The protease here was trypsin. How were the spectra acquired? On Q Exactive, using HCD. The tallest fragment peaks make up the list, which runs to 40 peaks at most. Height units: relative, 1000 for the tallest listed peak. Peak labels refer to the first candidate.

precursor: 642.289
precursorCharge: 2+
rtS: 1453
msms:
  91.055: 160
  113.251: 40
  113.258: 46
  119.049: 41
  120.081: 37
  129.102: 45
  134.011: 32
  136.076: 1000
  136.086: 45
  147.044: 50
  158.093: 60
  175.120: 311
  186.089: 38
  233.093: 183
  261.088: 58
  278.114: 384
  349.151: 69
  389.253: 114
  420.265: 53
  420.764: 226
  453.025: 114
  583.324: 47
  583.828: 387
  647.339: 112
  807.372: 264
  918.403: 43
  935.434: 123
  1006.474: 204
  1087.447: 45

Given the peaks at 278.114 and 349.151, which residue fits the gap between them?
It works out to 71.037, which fits alanine (A) (residue mass 71.037).

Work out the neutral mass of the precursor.
Neutral mass = 2 × (m/z − 1.00728) = 1282.563 Da.

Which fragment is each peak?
{"Y immonium": 136.076, "y(1)-NH3": 158.093, "y(1)": 175.120, "int NA": 186.089, "b(2)-NH3": 261.088, "b(2)": 278.114, "b(3)": 349.151, "y(3)": 389.253, "y(5)": 647.339, "y(6)": 807.372, "y(7)-NH3": 918.403, "y(7)": 935.434, "y(8)": 1006.474}

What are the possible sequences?
YNAQC(+57.02)Q(+0.98)ETIR
ID confidence: 0.95